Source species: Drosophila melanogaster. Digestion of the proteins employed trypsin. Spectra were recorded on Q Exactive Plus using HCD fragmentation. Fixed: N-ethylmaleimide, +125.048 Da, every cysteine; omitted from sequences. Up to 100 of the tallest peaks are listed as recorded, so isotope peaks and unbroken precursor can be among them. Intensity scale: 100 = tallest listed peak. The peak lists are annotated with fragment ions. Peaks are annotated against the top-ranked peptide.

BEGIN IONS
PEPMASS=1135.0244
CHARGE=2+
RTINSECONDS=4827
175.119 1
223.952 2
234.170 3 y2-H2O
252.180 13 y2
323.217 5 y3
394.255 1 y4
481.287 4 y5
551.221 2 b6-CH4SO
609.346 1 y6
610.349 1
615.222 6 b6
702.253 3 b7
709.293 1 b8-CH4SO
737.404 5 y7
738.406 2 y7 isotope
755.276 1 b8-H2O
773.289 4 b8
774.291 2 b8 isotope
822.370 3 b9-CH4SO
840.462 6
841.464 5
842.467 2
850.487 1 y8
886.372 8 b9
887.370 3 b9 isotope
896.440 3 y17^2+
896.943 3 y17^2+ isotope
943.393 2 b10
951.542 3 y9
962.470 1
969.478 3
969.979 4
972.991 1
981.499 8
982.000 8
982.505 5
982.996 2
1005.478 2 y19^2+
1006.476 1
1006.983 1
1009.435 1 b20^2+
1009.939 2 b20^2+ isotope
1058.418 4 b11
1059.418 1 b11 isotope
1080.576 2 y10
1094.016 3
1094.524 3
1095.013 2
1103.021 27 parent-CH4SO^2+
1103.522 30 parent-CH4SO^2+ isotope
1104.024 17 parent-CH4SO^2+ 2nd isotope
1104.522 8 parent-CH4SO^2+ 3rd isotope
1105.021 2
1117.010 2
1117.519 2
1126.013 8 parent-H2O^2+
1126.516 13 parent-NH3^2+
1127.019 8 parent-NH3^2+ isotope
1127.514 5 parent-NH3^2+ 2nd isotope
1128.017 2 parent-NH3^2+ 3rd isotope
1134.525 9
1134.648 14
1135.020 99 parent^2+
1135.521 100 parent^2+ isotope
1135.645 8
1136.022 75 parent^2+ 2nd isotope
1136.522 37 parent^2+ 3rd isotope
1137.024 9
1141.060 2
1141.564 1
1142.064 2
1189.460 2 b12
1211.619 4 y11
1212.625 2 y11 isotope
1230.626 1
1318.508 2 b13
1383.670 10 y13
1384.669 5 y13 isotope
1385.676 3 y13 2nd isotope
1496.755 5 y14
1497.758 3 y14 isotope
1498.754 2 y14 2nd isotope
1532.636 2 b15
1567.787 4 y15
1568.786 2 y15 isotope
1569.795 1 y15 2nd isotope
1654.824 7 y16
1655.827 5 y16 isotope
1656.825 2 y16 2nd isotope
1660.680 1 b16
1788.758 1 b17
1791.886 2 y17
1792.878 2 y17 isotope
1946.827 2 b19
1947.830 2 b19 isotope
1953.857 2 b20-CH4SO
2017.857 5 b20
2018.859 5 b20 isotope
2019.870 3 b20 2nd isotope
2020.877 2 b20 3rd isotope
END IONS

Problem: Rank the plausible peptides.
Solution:
#1 GSDM[Oxidation]AHSALGDMETIQQSAAPK[Label:13C(6)15N(2)] (0.99)

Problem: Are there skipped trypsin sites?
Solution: No, none.

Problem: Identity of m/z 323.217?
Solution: Ion: y3. m/z: 323.217. Corresponds to the last 3 residues (APK), charge 1+.

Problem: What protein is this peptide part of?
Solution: ADP-ribosylation factor GTPase activating protein 3, isoform H (ArfGAP3, A8JNX0), residues 320 to 341.